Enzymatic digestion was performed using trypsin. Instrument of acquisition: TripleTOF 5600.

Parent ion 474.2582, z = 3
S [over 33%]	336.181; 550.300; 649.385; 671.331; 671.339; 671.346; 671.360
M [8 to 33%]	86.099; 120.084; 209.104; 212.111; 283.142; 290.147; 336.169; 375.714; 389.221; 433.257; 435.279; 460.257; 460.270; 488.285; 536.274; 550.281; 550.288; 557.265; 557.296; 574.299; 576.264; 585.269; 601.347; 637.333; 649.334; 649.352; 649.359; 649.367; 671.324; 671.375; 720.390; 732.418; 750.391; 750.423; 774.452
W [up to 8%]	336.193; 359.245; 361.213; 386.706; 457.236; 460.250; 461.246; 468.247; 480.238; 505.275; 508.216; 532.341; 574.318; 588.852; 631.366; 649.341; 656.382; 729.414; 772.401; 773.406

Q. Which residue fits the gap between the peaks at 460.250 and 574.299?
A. They sit 114.049 apart, and that matches asparagine (N) (residue mass 114.043).

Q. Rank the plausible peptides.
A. HALLDVTPNAVDR
Reliability: high

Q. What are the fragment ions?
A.
y2	290.147
y3	389.221
y4	460.250
y5	574.299
y6	671.346
y6²⁺	336.181
y7	772.401
y7²⁺	386.706
y10²⁺	550.288
b2	209.104
b4	435.279
b5	550.300
b6	649.367
b7	750.423
b7²⁺	375.714
y5-NH3	557.265
b6-H2O	631.366
b7-H2O	732.418
b11-H2O²⁺	557.296
precursor-H2O³⁺	468.247
internal PNA	283.142
immonium L/I	86.099

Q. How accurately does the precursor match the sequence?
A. The deviation from the calculated m/z of 474.2563 is +4.0 ppm.